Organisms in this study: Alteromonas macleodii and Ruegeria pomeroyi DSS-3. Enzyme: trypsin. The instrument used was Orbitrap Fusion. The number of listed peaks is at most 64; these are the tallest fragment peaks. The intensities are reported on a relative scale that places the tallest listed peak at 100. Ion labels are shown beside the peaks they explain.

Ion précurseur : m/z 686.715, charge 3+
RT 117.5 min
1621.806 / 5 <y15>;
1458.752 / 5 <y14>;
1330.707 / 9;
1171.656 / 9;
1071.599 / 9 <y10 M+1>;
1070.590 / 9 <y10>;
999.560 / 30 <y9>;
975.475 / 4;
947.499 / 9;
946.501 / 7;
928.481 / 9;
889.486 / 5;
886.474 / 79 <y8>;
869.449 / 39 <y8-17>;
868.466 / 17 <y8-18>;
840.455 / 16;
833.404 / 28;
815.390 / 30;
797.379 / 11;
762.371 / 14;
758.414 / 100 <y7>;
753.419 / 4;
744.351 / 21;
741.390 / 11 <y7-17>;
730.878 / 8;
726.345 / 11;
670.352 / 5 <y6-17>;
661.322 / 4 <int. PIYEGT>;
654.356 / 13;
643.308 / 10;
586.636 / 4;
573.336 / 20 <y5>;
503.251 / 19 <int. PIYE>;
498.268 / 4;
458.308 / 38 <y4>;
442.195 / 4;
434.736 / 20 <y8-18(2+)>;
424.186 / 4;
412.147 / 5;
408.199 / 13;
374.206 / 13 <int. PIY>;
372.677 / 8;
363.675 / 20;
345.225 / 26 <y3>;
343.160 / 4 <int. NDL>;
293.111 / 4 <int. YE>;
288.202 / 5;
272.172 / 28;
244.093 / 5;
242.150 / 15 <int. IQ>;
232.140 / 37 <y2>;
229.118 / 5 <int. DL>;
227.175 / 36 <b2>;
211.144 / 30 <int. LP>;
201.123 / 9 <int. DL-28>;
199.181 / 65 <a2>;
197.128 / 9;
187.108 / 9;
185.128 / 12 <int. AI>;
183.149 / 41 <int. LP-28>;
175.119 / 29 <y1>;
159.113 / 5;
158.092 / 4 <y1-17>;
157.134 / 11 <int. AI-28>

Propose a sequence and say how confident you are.
- ILPIYEGTTAIQANDLLGR - 99%